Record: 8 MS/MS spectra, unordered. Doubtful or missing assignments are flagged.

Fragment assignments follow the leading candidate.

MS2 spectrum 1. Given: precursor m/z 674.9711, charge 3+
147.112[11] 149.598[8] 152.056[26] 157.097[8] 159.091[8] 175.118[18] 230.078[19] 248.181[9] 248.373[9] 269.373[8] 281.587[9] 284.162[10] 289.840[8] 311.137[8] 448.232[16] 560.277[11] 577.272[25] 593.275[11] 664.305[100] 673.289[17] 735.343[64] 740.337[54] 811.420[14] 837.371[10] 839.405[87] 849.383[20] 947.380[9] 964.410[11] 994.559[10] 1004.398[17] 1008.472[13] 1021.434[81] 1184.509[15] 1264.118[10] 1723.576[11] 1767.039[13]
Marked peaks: 664.305: y_5, 839.405: b_6, 1021.434: y_9, 735.343: y_6, 740.337: b_5, 577.272: y_4, 849.383: y_7, 230.078: int(N(deam)N), 175.118: y_1, 1004.398: y_9-NH3, 448.232: y_3, 1184.509: y_10, 593.275: b_4, 964.410: y_8, 947.380: y_8-NH3, 159.091: imm(W), 311.137: int(YF)
Potential peptides:
#1 KWDYFVYGN(deam)NASESWR - 90%
#2 KWDYFVYGNN(deam)ASESWR - 5%
Bond coverage: 11 of 15; Measured neutral mass: 2021.891 Da; Order not fixed by the main ion series: K1-Y4, S14-W15

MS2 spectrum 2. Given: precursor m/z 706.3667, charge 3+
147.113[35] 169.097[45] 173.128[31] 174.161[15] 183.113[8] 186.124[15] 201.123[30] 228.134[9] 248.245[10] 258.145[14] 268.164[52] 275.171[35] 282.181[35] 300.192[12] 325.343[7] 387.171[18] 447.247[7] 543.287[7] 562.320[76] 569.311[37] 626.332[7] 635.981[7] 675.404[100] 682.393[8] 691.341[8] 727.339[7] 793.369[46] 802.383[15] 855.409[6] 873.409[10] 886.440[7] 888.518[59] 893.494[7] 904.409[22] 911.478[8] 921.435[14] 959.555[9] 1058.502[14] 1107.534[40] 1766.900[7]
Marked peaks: 268.164: b_3, 793.369: y_7, 169.097: b_2, 1107.534: y_10, 569.311: b_6, 147.113: y_1, 904.409: y_8-NH3, 258.145: y_2-H2O, 921.435: y_8, 682.393: b_7, 893.494: b_9-H2O
Potential peptides:
#1 PAVPGFLQTVSVQSTSQNEK - 90%
Bond coverage: 8 of 19; Measured neutral mass: 2116.078 Da; Order not fixed by the main ion series: P1-A2, P4-F6, Q8-V10, S11-V12, S14-E19

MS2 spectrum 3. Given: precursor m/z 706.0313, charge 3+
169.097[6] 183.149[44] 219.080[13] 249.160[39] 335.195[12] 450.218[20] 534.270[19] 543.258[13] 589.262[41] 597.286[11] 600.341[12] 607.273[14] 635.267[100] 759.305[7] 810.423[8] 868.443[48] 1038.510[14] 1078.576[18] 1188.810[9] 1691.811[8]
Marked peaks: 868.443: y_8, 249.160: a_2, 450.218: y_4, 534.270: int(PEHAV), 1078.576: y_10, 1038.510: b_9, 335.195: y_3, 597.286: y_5, 810.423: b_7
Potential peptides:
#1 YIPEHAVPMPISALFN(deam)STK - 90%
Bond coverage: 6 of 18; Measured neutral mass: 2115.072 Da; Order not fixed by the main ion series: Y1-V7, P8-M9, P10-I11, S12-L14, S17-K19

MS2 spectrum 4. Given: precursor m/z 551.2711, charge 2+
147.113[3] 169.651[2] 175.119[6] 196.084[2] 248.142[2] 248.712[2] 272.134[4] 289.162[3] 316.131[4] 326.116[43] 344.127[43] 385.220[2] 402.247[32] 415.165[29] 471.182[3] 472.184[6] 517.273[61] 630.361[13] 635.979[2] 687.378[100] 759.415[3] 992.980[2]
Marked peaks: 687.378: y_6, 517.273: y_4, 344.127: b_3, 326.116: b_3-H2O, 402.247: y_3, 415.165: b_4, 630.361: y_5, 175.119: y_1, 472.184: b_5, 316.131: a_3, 272.134: y_2-NH3, 289.162: y_2, 385.220: y_3-NH3
Potential peptides:
#1 C(pyrocam)SLAGIDLNR - 70%
Measured neutral mass: 1100.528 Da

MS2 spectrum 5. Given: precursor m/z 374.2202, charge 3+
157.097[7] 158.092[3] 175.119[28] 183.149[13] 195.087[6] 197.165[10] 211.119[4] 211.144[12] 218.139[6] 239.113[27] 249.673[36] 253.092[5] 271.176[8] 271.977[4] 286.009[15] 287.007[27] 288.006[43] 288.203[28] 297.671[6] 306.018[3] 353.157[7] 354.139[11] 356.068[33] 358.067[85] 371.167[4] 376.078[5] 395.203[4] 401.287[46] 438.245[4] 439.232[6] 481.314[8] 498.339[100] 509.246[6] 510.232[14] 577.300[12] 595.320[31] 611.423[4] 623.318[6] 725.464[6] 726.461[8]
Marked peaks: 498.339: y_4, 401.287: y_3, 249.673: y_4++, 595.320: a_6, 175.119: y_1, 288.203: y_2, 239.113: int(TH), 510.232: b_5, 183.149: int(IP-CO), 211.144: int(IP), 354.139: int(THN(deam)), 481.314: y_4-NH3, 271.176: y_2-NH3, 157.097: b_2, 623.318: b_6, 253.092: int(HN(deam)), 611.423: y_5, 395.203: b_4, 211.119: int(TH-CO), 158.092: y_1-NH3
Potential peptides:
#1 GVTHN(deam)IPLLR - 98%
Bond coverage: 7 of 9; Measured neutral mass: 1119.639 Da; Order not fixed by the main ion series: G1-V2, T3-H4

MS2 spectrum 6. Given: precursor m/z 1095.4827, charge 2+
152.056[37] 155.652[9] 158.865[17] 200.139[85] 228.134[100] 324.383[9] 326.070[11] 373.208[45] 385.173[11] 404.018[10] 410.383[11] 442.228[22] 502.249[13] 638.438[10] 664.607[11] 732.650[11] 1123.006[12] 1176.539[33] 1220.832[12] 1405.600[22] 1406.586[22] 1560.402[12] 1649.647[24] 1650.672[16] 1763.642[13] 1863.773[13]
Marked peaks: 228.134: b_2, 200.139: a_2, 373.208: y_3, 1176.539: y_10, 1649.647: y_15, 442.228: b_4, 1405.600: y_13, 1863.773: y_17, 502.249: y_4
Potential peptides:
#1 NIVDVDEGGN(deam)SESELEEPEK - 85%
Bond coverage: 8 of 19; Measured neutral mass: 2188.951 Da; Order not fixed by the main ion series: N1-I2, D6-E7, G8-N10, S11-E16, P18-K20

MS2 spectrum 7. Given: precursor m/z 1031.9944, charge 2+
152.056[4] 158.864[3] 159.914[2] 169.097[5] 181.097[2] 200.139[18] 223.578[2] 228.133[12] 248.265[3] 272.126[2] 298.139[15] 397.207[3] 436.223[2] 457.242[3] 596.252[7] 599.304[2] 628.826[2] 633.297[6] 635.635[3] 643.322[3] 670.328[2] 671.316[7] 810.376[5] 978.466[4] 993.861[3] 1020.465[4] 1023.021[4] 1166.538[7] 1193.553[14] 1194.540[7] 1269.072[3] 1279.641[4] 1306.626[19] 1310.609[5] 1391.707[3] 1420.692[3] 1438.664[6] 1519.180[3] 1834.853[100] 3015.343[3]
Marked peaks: 1834.853: y_16, 200.139: a_2, 298.139: int(PAE), 228.133: b_2, 596.252: y_5, 1438.664: y_12, 810.376: y_7, 169.097: int(PA), 1310.609: y_11, 397.207: int(PAEV), 436.223: y_4
Potential peptides:
#1 NLPAEVQEELETLC(cam)ASMK via the M+1 peak - 90%
Bond coverage: 6 of 17; Measured neutral mass: 2061.974 Da (M+1 peak); Order not fixed by the main ion series: N1-L2, P3-V6, E8-E11, T12-L13, A15-K18

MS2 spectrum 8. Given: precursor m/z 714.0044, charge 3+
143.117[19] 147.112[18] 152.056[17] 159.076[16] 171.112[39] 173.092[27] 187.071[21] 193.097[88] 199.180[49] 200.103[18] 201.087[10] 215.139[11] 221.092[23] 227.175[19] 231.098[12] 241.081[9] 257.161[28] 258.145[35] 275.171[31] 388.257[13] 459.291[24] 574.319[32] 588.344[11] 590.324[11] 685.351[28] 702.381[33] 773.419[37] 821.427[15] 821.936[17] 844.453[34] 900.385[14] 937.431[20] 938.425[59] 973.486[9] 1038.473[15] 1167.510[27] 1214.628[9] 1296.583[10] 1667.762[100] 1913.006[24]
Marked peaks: 193.097: a_2, 773.419: y_7, 258.145: y_2-NH3, 844.453: y_8, 702.381: y_6, 574.319: y_5, 275.171: y_2, 257.161: y_2-H2O, 685.351: y_6-NH3, 173.092: int(EA-CO), 1167.510: b_10, 459.291: y_4, 221.092: b_2, 187.071: int(N(deam)A), 937.431: b_8, 147.112: y_1, 200.103: int(AQ), 159.076: int(N(deam)A-CO), 1038.473: b_9, 388.257: y_3, 231.098: int(ET), 201.087: int(EA), 973.486: y_9
Potential peptides:
#1 GYGFVHFETEEAAQN(deam)AIQK - 98%
Bond coverage: 12 of 18; Measured neutral mass: 2138.991 Da; Order not fixed by the main ion series: G1-Y2, G3-E8

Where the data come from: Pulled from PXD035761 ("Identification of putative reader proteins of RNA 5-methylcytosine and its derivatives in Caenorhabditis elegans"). The sample was obtained from Caenorhabditis elegans. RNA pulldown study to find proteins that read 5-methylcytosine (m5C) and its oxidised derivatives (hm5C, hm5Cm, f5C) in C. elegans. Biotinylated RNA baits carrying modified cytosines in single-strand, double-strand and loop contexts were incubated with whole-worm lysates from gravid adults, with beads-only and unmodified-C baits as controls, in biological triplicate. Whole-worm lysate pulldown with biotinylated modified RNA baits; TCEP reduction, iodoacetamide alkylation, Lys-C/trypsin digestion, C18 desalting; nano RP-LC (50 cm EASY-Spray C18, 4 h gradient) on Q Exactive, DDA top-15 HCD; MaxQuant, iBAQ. The sample was digested using trypsin. The experiment used Q Exactive as its mass spectrometer. Note that fragments of known charge are reported as if singly charged.